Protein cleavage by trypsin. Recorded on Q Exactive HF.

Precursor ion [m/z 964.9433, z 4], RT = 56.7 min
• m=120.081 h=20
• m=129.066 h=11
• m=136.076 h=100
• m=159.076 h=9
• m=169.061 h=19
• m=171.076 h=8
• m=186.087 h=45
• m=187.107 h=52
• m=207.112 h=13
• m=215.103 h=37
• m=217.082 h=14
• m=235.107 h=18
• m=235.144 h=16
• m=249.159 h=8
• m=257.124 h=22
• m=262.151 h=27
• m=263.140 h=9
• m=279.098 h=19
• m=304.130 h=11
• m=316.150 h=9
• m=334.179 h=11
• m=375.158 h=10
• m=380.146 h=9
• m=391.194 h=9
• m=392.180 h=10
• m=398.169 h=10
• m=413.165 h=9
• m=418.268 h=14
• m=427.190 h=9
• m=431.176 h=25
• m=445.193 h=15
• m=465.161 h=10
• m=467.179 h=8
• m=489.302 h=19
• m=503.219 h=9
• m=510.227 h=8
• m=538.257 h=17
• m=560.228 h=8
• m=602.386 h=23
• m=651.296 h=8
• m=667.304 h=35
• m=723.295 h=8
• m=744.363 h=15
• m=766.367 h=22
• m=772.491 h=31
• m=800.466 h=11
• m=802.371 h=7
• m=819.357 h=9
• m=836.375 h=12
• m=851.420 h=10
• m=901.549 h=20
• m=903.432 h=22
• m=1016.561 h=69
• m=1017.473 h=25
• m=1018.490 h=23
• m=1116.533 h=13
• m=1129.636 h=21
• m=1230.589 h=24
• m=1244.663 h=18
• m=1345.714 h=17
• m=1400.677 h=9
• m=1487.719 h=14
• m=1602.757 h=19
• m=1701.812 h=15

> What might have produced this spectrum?
GQASTDYIYDTSAGAGTYAYVVDSGINVNHVEFESR 0.99

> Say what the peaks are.
262.151 = y(2) | 391.194 = y(3) | 538.257 = y(4) | 667.304 = y(5) | 766.367 = y(6) | 903.432 = y(7) | 1017.473 = y(8) | 1116.533 = y(9) | 1230.589 = y(10) | 1400.677 = y(12) | 1487.719 = y(13) | 744.363 = y(13)²⁺ | 1602.757 = y(14) | 1701.812 = y(15) | 851.420 = y(15)²⁺ | 186.087 = b(2) | 257.124 = b(3) | 560.228 = b(6) | 723.295 = b(7) | 836.375 = b(8) | 169.061 = b(2)-NH3 | 427.190 = b(5)-H2O | 819.357 = b(8)-NH3 | 129.066 = int(AG) | 159.076 = int(AS) | 187.107 = int(VD-CO) | 207.112 = int(YA-CO) | 215.103 = int(VD) | 217.082 = int(TD) | 235.107 = int(YA) | 235.144 = int(YV-CO) | 263.140 = int(YV) | 279.098 = int(DY) | 380.146 = int(TDY) | 392.180 = int(DYI) | 398.169 = int(YAY) | 467.179 = int(STDY) | 120.081 = immonium F | 136.076 = immonium Y

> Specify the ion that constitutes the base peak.
Identity of m/z 136.076: immonium Y - the immonium ion of tyrosine.

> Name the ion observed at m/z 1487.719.
The peak at m/z 1487.719 is the ion y(13), which here means the last 13 residues (SGINVNHVEFESR), charge 1+.

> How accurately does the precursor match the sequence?
Theory gives m/z 964.9448; the error is then -1.5 ppm.